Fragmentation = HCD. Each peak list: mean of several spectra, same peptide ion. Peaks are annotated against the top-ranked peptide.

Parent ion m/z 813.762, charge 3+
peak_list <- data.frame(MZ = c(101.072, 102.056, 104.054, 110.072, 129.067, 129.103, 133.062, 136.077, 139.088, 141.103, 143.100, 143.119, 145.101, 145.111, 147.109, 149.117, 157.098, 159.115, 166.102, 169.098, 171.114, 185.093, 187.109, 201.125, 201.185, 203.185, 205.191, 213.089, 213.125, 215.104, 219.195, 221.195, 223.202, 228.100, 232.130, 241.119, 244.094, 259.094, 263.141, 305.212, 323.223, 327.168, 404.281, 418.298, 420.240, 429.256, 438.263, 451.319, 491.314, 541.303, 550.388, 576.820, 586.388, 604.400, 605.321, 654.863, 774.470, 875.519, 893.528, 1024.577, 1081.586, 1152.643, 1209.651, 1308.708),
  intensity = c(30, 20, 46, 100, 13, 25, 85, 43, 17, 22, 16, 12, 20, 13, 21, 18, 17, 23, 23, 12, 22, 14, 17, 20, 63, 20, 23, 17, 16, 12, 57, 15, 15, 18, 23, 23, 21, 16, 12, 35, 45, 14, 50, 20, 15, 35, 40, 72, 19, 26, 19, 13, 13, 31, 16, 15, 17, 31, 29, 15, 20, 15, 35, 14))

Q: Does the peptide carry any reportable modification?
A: Yes, the peptide bears an iTRAQ 8-plex tag on the N-terminus.

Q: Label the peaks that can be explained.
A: 101.072 Q immonium | 104.054 M immonium | 133.062 y1 | 215.104 y2-NH3 | 232.130 y2 | 305.212 whole tag | 404.281 b1 | 491.314 b2 | 586.388 b3-H2O | 604.400 b3 | 774.470 b5-H2O | 875.519 b6-H2O | 893.528 b6 | 1024.577 b7 | 1081.586 b8 | 1152.643 b9 | 1209.651 b10 | 1308.708 b11

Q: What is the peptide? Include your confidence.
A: (itraq8)-VSISTTMGAGVAVDQAGLSASVN, secure, 99%

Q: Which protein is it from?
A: Large ribosomal subunit protein uL1 (rplA, P0A7L0), residues 212 to 234.

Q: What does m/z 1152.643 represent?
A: m/z 1152.643 is identified as b9, representing the first 9 residues (VSISTTMGA), charge 1+.